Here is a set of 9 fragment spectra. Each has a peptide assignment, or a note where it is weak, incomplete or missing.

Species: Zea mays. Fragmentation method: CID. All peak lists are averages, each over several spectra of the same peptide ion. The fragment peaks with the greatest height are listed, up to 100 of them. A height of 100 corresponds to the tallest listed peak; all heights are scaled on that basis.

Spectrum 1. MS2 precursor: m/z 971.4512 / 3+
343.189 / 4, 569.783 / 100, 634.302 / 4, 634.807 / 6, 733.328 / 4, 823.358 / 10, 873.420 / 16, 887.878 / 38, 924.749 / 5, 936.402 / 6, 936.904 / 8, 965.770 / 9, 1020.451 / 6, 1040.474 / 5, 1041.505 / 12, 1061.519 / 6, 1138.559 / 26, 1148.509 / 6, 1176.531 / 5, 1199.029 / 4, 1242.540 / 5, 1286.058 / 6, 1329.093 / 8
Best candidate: AAISSSTDTARDPDQEEPPAPASAAEAEK
Estimated confidence: 90%
Assigned peaks:
- 873.420: y9
- 1041.505: y11
- 1138.559: y12
- 569.783: y12²⁺
- 634.302: y13²⁺
- 1329.093: y26²⁺
- 343.189: b4
- 733.328: b8
- 1061.519: b11
- 1176.531: b12
- 823.358: b16²⁺
- 887.878: b17²⁺
- 936.402: b18²⁺
- 1020.451: b20²⁺
- 965.770: p-NH3³⁺
- 634.807: y13²⁺ isotope
- 936.904: b18²⁺ isotope

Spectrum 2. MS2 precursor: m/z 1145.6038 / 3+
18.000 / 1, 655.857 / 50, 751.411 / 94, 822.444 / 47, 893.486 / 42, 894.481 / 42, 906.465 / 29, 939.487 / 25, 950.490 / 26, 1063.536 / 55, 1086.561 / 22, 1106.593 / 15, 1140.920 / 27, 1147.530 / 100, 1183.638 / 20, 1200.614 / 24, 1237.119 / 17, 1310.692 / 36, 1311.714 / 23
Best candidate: APTPRPPPPASLQPESPGVFFSAAAAAAPLGTAHR
Estimated confidence: 60%
Assigned peaks:
- 751.411: y7
- 822.444: y8
- 893.486: y9
- 1106.593: y12
- 906.465: y19²⁺
- 1183.638: y24²⁺
- 1310.692: b13
- 655.857: b13²⁺
- 1200.614: b24²⁺
- 894.481: b9-NH3
- 1311.714: b13 isotope

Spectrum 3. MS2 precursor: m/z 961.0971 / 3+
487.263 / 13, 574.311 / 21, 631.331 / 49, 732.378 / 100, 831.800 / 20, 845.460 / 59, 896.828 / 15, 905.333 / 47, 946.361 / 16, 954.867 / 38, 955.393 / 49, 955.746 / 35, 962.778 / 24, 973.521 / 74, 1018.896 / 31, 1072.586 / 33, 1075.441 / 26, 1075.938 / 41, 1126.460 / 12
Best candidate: DPSDPTHSC[Carbamidomethyl]AMSFDNFVQITGGAEAVK
Estimated confidence: 90%
Assigned peaks:
- 574.311: y6
- 631.331: y7
- 732.378: y8
- 845.460: y9
- 973.521: y10
- 487.263: y10²⁺
- 1072.586: y11
- 831.800: b15²⁺
- 905.333: b16²⁺
- 954.867: b17²⁺
- 1018.896: b18²⁺
- 1075.441: b19²⁺
- 896.828: b16-NH3²⁺
- 946.361: b17-NH3²⁺
- 1075.938: b19²⁺ isotope

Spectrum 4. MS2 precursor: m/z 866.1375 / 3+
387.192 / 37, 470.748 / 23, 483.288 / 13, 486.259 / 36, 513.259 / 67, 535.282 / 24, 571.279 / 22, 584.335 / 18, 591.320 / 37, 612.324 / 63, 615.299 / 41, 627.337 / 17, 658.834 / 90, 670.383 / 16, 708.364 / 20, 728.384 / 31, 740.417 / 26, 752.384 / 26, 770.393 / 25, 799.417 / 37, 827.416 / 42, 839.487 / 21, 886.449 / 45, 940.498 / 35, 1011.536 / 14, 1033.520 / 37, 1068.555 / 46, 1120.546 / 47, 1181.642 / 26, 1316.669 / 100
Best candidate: AVAEAAVSAGLQLVPVSFSAIEVPDR
Estimated confidence: 99%
Assigned peaks:
- 387.192: y3
- 486.259: y4
- 615.299: y5
- 728.384: y6
- 799.417: y7
- 886.449: y8
- 1033.520: y9
- 1120.546: y10
- 1316.669: y12
- 658.834: y12²⁺
- 708.364: y13²⁺
- 513.259: b6
- 612.324: b7
- 770.393: b9
- 827.416: b10
- 940.498: b11
- 1068.555: b12
- 1181.642: b13
- 752.384: b9-H2O
- 584.335: a7

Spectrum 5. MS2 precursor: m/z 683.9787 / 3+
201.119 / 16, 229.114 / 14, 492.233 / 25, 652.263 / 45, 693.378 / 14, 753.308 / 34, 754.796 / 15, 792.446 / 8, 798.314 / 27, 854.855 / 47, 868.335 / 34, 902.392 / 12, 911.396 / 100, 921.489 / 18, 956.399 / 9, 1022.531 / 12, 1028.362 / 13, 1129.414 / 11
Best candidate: DIILSHLETC[Carbamidomethyl]DTC[Carbamidomethyl]GGSGSK
Estimated confidence: 99%
Assigned peaks:
- 492.233: y6
- 652.263: y7
- 753.308: y8
- 868.335: y9
- 1028.362: y10
- 1129.414: y11
- 754.796: y14²⁺
- 798.314: y15²⁺
- 854.855: y16²⁺
- 911.396: y17²⁺
- 229.114: b2
- 792.446: b7
- 921.489: b8
- 1022.531: b9
- 902.392: y17-H2O²⁺
- 201.119: a2

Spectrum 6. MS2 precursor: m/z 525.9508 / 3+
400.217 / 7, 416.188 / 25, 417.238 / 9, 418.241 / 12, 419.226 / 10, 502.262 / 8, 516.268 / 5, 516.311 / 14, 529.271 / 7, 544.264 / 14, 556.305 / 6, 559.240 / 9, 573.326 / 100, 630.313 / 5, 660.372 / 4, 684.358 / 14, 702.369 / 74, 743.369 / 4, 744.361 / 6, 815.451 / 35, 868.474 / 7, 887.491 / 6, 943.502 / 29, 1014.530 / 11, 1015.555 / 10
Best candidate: DVLSFAGALEGVELR
Estimated confidence: 99%
Assigned peaks:
- 417.238: y3
- 516.311: y4
- 573.326: y5
- 702.369: y6
- 815.451: y7
- 943.502: y9
- 1014.530: y10
- 400.217: y3-NH3
- 556.305: y5-NH3
- 684.358: y6-H2O
- 868.474: y8-H2O
- 544.264: b5-H2O
- 743.369: b8-H2O
- 419.226: int(LSFA)

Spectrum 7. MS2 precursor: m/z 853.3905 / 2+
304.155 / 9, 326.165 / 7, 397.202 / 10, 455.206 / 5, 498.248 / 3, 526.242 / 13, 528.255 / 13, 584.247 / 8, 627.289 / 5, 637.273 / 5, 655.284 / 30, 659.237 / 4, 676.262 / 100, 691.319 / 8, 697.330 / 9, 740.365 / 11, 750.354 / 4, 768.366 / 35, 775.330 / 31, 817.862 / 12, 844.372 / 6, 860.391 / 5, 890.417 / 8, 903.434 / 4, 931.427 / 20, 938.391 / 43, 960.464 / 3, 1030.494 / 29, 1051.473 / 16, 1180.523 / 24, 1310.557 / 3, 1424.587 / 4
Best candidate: APLDEEIYVPC[Carbamidomethyl]DER
Estimated confidence: 99%
Assigned peaks:
- 304.155: y2
- 676.262: y5
- 775.330: y6
- 938.391: y7
- 1051.473: y8
- 1180.523: y9
- 1424.587: y11
- 817.862: y13²⁺
- 397.202: b4
- 526.242: b5
- 655.284: b6
- 768.366: b7
- 931.427: b8
- 1030.494: b9
- 659.237: y5-NH3
- 637.273: b6-H2O
- 750.354: b7-H2O
- 498.248: a5
- 627.289: a6
- 740.365: a7
- 903.434: a8
- 844.372: p-H2O²⁺
- 326.165: int(PLD)
- 455.206: int(PLDE)
- 584.247: int(PLDEE)
- 697.330: int(PLDEEI)

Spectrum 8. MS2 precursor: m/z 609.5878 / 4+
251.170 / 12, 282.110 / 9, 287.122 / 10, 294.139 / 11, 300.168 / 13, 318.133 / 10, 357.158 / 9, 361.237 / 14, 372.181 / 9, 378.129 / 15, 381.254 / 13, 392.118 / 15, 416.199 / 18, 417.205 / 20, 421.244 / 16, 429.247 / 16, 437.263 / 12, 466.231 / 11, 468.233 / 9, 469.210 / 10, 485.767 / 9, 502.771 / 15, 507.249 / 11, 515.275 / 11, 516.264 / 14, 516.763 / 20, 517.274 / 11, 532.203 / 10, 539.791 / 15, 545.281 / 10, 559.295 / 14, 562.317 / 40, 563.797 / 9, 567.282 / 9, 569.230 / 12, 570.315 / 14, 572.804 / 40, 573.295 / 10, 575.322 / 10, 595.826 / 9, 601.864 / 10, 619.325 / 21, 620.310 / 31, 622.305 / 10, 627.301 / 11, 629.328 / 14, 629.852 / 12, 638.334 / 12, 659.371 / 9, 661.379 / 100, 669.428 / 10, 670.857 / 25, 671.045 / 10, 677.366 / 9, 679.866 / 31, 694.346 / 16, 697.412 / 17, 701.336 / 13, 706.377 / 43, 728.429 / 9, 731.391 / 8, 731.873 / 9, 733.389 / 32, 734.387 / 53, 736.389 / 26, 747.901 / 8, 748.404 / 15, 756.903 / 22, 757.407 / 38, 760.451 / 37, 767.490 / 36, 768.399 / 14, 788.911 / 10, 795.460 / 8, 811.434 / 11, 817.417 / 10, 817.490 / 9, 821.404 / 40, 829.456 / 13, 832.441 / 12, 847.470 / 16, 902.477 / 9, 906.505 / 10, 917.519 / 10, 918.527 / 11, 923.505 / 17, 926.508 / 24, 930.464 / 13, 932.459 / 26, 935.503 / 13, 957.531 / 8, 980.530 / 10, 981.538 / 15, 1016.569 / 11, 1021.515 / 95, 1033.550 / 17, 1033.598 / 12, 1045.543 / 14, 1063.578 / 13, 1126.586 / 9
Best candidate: AELGSHVHVTILTPGYVVSNLTK
Estimated confidence: 99%
Assigned peaks:
- 361.237: y3
- 562.317: y5
- 661.379: y6
- 760.451: y7
- 923.505: y8
- 980.530: y9
- 694.346: b7
- 416.199: b8²⁺
- 930.464: b9
- 516.264: b10²⁺
- 572.804: b11²⁺
- 629.328: b12²⁺
- 679.866: b13²⁺
- 756.903: b15²⁺
- 559.295: b16³⁺
- 545.281: y5-NH3
- 906.505: y8-NH3
- 507.249: b10-H2O²⁺
- 1126.586: b11-H2O
- 563.797: b11-H2O²⁺
- 670.857: b13-H2O²⁺
- 747.901: b15-H2O²⁺
- 902.477: a9
- 417.205: int(PGYV)
- 573.295: b11²⁺ isotope
- 748.404: b15-H2O²⁺ isotope
- 757.407: b15²⁺ isotope

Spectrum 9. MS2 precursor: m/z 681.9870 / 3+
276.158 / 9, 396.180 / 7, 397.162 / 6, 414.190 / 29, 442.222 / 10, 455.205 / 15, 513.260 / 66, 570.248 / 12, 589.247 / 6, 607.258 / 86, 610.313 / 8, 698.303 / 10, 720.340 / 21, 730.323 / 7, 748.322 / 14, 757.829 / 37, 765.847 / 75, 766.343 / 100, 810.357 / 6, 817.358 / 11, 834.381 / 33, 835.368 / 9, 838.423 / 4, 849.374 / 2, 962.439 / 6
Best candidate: ADLNVPLDEN[Deamidated]QNITDDTR
Estimated confidence: 90%
Alternatives: ADLNVPLDENQ[Deamidated]NITDDTR (confidence 5%)
Same sequence; the site is what is uncertain.
Assigned peaks, taking the likeliest candidate:
- 276.158: y2
- 607.258: y5
- 720.340: y6
- 834.381: y7
- 962.439: y8
- 766.343: y13²⁺
- 414.190: b4
- 513.260: b5
- 610.313: b6
- 838.423: b8
- 589.247: y5-H2O
- 817.358: y7-NH3
- 757.829: y13-NH3²⁺
- 396.180: b4-H2O
- 397.162: b4-NH3
- 442.222: int(DLNV)
- 455.205: int(PLDE)